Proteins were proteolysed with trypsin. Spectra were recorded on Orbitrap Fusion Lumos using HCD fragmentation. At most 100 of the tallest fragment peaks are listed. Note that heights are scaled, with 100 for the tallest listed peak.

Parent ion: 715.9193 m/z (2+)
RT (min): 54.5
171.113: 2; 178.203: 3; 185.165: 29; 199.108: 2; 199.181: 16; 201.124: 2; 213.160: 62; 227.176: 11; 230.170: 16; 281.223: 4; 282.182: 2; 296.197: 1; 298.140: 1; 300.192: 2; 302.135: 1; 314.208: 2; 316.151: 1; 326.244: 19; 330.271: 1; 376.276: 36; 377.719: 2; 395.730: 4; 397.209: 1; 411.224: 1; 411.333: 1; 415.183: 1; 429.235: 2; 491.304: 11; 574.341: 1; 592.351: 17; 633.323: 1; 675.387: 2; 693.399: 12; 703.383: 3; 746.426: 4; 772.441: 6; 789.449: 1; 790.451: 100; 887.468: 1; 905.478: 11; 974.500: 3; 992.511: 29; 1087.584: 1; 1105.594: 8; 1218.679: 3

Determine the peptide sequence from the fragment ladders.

The precursor m/z of 715.9193 at charge 2+ translates to a neutral mass of 1429.824 Da.

y series, C-terminal residue first, counted from water plus a proton (19.018):
y1 376.276: +357.258 = K(+229.16)
y2 491.304: +115.028 = D
y3 592.351: +101.047 = T
y4 693.399: +101.048 = T
y5 790.451: +97.052 = P
y6 905.478: +115.027 = D
y7 992.511: +87.033 = S
y8 1105.594: +113.083 = L/I
y9 1218.679: +113.085 = L/I
Last y -> MH+ (whole peptide): 212.15 = a mass that would fit L/I + V

b series from the N-terminal end, starting value H+ (1.007):
b2 213.160: +212.153 = a mass that would fit L/I + V
b3 326.244: +113.084 = L/I

Sequence with mass gaps: [212.153]LLSDPTTDK[+229.1629]. L = Leu or Ile.

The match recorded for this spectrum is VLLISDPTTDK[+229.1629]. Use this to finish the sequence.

VL accounts for the 212.153 gap (calc. 212.152).
Calculated mass 1429.823 Da; observed 1429.824 Da.

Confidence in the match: 99%
Fragment ions: y1 (376.276) | y2 (491.304) | y3 (592.351) | y4 (693.399) | y5 (790.451) | y5^2 (395.730) | y6 (905.478) | y7 (992.511) | y8 (1105.594) | y9 (1218.679) | b2 (213.160) | b3 (326.244) | y3-H2O (574.341) | y4-H2O (675.387) | y5-H2O (772.441) | y6-H2O (887.468) | y7-H2O (974.500) | y8-H2O (1087.584) | a2 (185.165) | int(PT-CO) (171.113) | int(PT) (199.108) | int(LL-CO) (199.181) | int(IS) (201.124) | int(LL) (227.176) | int(LIS-H2O) (296.197) | int(ISD-H2O) (298.140) | int(LIS) (314.208) | int(ISD) (316.151) | int(DPTT) (415.183) | int(LISD) (429.235) | whole tag (230.170)